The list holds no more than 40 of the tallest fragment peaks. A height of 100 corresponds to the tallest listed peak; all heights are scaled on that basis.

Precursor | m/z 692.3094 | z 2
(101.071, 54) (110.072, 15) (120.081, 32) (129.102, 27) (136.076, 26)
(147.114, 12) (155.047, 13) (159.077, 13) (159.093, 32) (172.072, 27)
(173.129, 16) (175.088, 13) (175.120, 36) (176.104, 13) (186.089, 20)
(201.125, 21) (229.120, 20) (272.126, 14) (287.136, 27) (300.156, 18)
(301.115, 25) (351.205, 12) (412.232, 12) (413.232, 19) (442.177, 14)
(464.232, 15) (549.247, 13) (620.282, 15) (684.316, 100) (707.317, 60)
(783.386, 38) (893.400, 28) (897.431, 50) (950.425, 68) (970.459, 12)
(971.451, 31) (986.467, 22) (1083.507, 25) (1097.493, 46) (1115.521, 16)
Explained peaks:
175.120 → y1
464.232 → y4
684.316 → y6
783.386 → y7
897.431 → y8
1083.507 → y9
172.072 → b2
301.115 → b3
155.047 → b2-NH3
136.076 → imm Y
159.093 → imm W
Proposed sequence: GNEWNVGYTGMR
Match probability: 0.98
Alternatives: nothing close
Calculated mass: 1382.6037 Da; Precursor error: +0.4 ppm; Explained intensity: 36%; Cleavages seen: 7 of 11; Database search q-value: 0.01; From protein: Maintenance of telomere capping protein 3, mitochondrial (MTC3, P53077); Position in protein: 80-91; Residues the ladder does not order: G1-N2, G7-Y8, T9-M11

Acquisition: The sample material stems from Saccharomyces cerevisiae. Sample details: material: mitochondria; genotype: wild type; method: Orbitrap Exploris 480, DDA positive mode. Proteolytic enzyme: trypsin. Ions fragmented via HCD.